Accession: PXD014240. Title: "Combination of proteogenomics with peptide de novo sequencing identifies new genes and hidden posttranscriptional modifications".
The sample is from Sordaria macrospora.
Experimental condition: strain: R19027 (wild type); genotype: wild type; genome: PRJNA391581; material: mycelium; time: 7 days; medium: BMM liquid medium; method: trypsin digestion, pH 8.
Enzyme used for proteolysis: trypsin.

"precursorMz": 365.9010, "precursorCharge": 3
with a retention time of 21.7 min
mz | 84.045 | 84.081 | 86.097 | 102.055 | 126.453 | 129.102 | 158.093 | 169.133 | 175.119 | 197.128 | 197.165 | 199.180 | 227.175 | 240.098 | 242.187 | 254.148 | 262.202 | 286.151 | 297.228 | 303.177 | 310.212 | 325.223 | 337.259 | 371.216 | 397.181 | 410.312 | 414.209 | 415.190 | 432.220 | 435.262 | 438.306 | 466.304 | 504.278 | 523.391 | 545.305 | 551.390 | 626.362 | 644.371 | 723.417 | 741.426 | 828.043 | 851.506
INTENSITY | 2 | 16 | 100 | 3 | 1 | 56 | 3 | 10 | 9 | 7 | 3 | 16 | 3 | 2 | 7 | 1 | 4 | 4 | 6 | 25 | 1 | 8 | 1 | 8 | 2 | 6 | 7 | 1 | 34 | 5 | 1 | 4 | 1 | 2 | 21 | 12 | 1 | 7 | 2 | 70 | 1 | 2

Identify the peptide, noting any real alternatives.
LLKPVIEQR [very high]

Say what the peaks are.
y1 175.119; y2 303.177; y3 432.220; y4 545.305; y5 644.371; y6 741.426; y6++ 371.216; y7++ 435.262; b2 227.175; b5 551.390; y1-NH3 158.093; y2-NH3 286.151; y3-H2O 414.209; y3-NH3 415.190; y5-H2O 626.362; y6-H2O 723.417; y7-H2O 851.506; b3-H2O 337.259; b3-H2O++ 169.133; a2 199.180; PV internal 197.128; LK internal 242.187; PVI internal 310.212; KPV internal 325.223; LKPV internal 438.306; immonium E-H2O 84.045; immonium K-NH3 84.081; immonium L/I 86.097; immonium E 102.055

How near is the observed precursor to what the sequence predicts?
m/z calculated: 365.9010. Resulting error: 0.0 ppm.

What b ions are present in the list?
b2 and b5.

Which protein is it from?
Cytochrome P450 (SMACR_06992, A0A8S8ZG74), residues 260 to 268.